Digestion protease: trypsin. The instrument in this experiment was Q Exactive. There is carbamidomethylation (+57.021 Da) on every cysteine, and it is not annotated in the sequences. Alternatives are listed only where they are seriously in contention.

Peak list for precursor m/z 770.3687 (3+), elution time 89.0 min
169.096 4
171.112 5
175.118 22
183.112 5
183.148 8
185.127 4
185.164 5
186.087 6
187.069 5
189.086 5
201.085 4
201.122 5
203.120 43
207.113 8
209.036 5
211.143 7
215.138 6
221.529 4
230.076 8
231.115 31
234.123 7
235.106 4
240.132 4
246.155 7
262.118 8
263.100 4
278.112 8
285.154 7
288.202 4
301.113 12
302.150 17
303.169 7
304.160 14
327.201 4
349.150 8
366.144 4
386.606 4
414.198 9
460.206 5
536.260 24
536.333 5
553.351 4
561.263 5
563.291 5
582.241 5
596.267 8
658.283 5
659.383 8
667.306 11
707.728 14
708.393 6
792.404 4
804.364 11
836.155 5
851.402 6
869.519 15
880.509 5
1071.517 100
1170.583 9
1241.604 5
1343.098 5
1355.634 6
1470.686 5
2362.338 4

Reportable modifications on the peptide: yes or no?
No modification to report.

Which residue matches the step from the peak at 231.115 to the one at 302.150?
A residue mass of 71.037, that of alanine (A), matches the observed gap of 71.035.

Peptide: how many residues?
Its length is 20 residues.

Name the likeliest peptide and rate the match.
VMAYNFLDNAVPGLHAYEER
Confidence: 99%

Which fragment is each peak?
ion	m/z
internal AV	171.112
y1	175.118
internal NA	186.087
a2	203.120
internal AY-CO	207.113
internal DN	230.076
b2	231.115
internal NF-CO	234.123
internal AY	235.106
internal NF	262.118
internal YN	278.112
internal NAV	285.154
internal DNA	301.113
b3	302.150
y2	304.160
internal AYN	349.150
internal MAY	366.144
internal LDNA	414.198
y9(2+)	536.260
y4	596.267
y5	667.306
y14(2+)	792.404
y6	804.364
y9	1071.517
y10	1170.583
y11	1241.604
y13	1470.686

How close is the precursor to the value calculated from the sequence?
m/z (calc) = 770.3722; error = -4.5 ppm.

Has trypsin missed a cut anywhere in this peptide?
The peptide contains none.

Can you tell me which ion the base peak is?
What appears at m/z 1071.517 is y9, namely the last 9 residues (PGLHAYEER), charge 1+.